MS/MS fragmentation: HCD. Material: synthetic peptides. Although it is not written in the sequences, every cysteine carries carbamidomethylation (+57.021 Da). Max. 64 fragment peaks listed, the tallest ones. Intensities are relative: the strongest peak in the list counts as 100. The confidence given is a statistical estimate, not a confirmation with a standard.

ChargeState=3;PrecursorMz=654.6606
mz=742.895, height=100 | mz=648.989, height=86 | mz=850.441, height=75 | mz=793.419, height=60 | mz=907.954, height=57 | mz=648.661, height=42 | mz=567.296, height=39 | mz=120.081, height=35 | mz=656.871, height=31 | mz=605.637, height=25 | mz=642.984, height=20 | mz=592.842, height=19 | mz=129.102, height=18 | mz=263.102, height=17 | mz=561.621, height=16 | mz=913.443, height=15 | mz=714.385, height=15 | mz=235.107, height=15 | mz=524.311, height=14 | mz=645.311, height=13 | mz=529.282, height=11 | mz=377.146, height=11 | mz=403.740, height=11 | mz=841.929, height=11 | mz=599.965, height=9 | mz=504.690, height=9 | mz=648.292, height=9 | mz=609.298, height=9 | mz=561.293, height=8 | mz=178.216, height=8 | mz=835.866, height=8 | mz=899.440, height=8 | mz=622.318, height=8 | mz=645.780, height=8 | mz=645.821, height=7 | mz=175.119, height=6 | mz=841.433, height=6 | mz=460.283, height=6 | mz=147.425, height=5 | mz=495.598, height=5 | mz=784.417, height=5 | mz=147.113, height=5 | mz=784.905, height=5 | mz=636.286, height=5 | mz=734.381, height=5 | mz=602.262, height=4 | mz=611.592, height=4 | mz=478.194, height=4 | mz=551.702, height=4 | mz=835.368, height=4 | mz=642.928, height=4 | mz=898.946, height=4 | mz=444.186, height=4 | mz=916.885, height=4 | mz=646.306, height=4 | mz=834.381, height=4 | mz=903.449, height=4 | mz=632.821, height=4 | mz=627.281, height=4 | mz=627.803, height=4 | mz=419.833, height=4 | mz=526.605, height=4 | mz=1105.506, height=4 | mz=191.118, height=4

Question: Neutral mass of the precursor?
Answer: 1960.960 Da, obtained as 3 × (m/z − 1.00728).

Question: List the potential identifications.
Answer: {"FDNTGDQHQIPQRHLR": "99%"}

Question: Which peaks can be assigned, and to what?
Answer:
175.12 → y1
403.74 → y6^2
460.28 → y7^2
524.31 → y8^2
592.84 → y9^2
656.87 → y10^2
714.39 → y11^2
742.90 → y12^2
793.42 → y13^2
529.28 → y13^3
850.44 → y14^2
567.30 → y14^3
907.95 → y15^2
605.64 → y15^3
263.10 → b2
377.15 → b3
478.19 → b4
627.28 → b11^2
734.38 → y12-NH3^2
784.42 → y13-H2O^2
784.91 → y13-NH3^2
841.43 → y14-H2O^2
841.93 → y14-NH3^2
898.95 → y15-H2O^2
899.44 → y15-NH3^2
235.11 → a2
648.66 → parent-H2O^3
648.99 → parent-NH3^3
120.08 → imm. F